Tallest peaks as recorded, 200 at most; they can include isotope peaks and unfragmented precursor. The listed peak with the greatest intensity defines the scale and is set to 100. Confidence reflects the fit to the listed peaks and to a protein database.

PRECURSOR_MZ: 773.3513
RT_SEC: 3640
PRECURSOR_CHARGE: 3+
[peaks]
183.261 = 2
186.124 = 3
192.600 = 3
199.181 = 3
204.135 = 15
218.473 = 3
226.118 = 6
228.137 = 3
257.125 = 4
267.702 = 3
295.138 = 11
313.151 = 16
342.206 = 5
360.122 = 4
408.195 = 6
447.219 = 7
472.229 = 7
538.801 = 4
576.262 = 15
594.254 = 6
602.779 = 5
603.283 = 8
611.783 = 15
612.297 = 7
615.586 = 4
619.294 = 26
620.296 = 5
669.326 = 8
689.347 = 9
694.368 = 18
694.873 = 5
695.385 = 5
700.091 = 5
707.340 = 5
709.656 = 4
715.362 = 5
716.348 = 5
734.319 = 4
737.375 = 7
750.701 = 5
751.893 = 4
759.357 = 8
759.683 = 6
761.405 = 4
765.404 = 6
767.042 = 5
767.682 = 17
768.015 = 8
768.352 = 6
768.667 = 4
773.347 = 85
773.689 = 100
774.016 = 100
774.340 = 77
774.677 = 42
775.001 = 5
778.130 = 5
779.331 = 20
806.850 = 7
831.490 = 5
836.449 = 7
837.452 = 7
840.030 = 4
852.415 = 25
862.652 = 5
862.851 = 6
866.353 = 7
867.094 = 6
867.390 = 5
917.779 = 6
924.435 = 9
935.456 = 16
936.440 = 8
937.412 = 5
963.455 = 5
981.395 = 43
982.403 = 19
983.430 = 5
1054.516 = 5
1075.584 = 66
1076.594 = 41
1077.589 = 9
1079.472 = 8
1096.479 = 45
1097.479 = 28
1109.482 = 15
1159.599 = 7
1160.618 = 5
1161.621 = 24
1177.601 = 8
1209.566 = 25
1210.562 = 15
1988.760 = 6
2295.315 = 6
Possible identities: {"(+43.01)-NRSAFC(+57.02)SDKLDEYLENEGK": 0.99}
Calculated mass: 2317.0281 Da | Precursor mass error: +1.7 ppm | Intensity explained: 38% | Bond coverage: 12 of 18 | Protein match: MAX gene-associated protein (MGA, Q8IWI9) | Protein positions: 818-836 | Residues the ladder does not order: N1-A4, D11-E12, N16-E17, G18-K19
Peak annotations:
m/z 773.347: prec+++
m/z 1096.479: y9
m/z 981.395: b8
m/z 1097.479: y9 M+1
m/z 619.294: b5
m/z 1209.566: y10
m/z 852.415: y7
m/z 779.331: b6
m/z 982.403: b8 M+1
m/z 767.682: prec-NH3+++
m/z 576.262: y5
m/z 611.783: b10++
m/z 204.135: y2
m/z 1109.482: b9
m/z 1210.562: y10 M+1
m/z 689.347: y6
m/z 768.015: prec-NH3+++ M+1
m/z 669.326: y11++
m/z 603.283: b10-H2O++ M+1
m/z 447.219: y4
m/z 866.353: b7
m/z 472.229: b4
m/z 806.850: b13-NH3++
m/z 768.352: prec-NH3+++ M+2
m/z 602.779: b10-H2O++
m/z 963.455: y8-H2O
m/z 620.296: b5 M+1
m/z 186.124: y2-H2O

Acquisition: Origin (species): Homo sapiens. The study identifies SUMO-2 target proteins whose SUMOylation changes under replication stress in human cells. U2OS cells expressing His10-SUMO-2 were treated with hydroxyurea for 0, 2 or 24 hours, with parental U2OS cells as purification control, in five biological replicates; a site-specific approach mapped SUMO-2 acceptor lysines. Sample conditions: strain: U2OS; treatment: hydroxyurea; time: 2 h; extract: His10-SUMO-2 conjugate purification (denaturing). The enzyme used for digestion was trypsin. Peptides were fragmented with HCD.